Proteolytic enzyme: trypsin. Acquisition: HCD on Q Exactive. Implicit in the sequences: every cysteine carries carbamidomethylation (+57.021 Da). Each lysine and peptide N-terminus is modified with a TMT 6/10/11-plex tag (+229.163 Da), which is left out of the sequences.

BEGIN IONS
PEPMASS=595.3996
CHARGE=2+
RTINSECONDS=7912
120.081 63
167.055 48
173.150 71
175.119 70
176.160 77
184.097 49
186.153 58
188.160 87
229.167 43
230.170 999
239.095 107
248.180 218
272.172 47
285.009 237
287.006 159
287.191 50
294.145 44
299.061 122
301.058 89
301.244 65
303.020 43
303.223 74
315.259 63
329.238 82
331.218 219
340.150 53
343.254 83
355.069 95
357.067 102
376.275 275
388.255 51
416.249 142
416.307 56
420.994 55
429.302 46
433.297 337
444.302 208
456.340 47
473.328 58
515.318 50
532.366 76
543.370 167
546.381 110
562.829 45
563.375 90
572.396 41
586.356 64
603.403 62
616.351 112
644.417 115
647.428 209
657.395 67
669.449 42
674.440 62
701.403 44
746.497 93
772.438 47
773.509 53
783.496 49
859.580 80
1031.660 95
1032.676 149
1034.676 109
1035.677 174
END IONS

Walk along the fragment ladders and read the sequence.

Precursor m/z 595.3996 at 2+ works out to 1188.785 Da neutral mass.

Start at 19.018 (water plus a proton) and follow the y series from the C-terminus:
y1 376.275: +357.257 = K(+229.16)
y2 433.297: +57.022 = G
y3 546.381: +113.084 = L/I
y4 647.428: +101.047 = T
y5 746.497: +99.069 = V
y6 859.580: +113.083 = L/I
From the final y ion to the full peptide (MH+): 330.21 = T with the terminal +229.16

b series, read from the N-terminus, beginning at a proton (1.007):
b1 331.218: +330.211 = T with the terminal +229.16
b2 444.302: +113.084 = L/I
b3 543.370: +99.068 = V
b4 644.417: +101.047 = T
Taking water and the last b ion from MH+ leaves 527.36 = a stretch of undetermined residues

The matched peptide reads TLVTLGK and has a calculated mass of 1188.785 Da. Telling L from I takes more than these masses.

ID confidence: 0.99
What each peak is: 230.17 [intact tag], 433.30 [y2], 376.28 [y1], 331.22 [b1], 647.43 [y4], 444.30 [b2], 543.37 [b3], 644.42 [b4], 546.38 [y3], 746.50 [y5], 859.58 [y6], 303.22 [a1], 416.31 [a2]